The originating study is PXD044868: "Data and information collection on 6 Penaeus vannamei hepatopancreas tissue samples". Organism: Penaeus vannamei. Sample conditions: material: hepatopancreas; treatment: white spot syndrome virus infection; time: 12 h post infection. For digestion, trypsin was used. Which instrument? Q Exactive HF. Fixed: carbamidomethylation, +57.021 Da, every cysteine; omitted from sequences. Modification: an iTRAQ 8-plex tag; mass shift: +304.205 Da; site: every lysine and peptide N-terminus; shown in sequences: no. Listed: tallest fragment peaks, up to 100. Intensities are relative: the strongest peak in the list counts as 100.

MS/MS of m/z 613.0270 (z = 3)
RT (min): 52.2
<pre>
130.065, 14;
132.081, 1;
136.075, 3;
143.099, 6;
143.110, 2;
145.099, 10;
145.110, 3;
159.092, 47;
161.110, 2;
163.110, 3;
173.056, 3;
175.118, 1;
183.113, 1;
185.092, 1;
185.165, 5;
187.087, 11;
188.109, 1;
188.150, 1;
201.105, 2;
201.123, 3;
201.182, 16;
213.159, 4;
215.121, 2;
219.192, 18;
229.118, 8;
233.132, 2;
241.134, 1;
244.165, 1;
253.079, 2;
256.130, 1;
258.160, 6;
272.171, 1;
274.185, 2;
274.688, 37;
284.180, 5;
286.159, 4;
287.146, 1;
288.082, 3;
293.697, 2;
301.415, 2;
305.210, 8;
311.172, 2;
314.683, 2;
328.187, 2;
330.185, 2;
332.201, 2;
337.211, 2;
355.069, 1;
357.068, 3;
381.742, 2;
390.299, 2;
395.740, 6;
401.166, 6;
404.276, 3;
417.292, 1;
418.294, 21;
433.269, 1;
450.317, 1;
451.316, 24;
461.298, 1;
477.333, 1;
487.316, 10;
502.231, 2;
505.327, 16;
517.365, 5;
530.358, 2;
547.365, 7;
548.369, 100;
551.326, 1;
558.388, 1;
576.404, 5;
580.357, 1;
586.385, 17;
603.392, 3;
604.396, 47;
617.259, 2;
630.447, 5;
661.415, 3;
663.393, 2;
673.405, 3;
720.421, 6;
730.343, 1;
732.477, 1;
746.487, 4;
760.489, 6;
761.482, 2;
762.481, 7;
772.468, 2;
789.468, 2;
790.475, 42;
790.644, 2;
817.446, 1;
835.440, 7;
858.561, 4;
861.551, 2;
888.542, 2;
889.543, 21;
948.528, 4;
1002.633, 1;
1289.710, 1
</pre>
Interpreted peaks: 451.316 y1 +K, 548.369 y2 +P, 274.688 y2^2, 663.393 y3 +D, 332.201 y3^2, 720.421 y4 +G, 835.440 y5 +D, 948.528 y6 +L, 418.294 b1 +L, 505.327 b2 +S, 604.396 b3 +V, 790.475 b4 +W, 889.543 b5 +V, 1002.633 b6 +L, 1289.710 b9 +DGD, 530.358 y2-18, 817.446 y5-18, 487.316 b2-18, 586.385 b3-18, 772.468 b4-18, 390.299 a1, 477.333 a2, 576.404 a3, 762.481 a4, 861.551 a5, 173.056 int. DG, 185.165 int. VL-28, 201.123 int. LD-28, 213.159 int. VL, 229.118 int. LD, 288.082 int. DGD, 328.187 int. VLD, 401.166 int. LDGD, 159.092 imm W, 305.210 cleaved tag
Possible peptides:
- LSVWVLDGDPK (99%)
Modifications: only the fixed ones
Elemental formula: C71[13C]14H137N19[15N]2O23
Monoisotopic mass: 1836.0607 Da
Intensity explained: 68%
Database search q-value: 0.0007
Source protein: Dynein light intermediate chain (C7M84_003976, A0A3R7QFP6)
Measured neutral mass: 1836.059 Da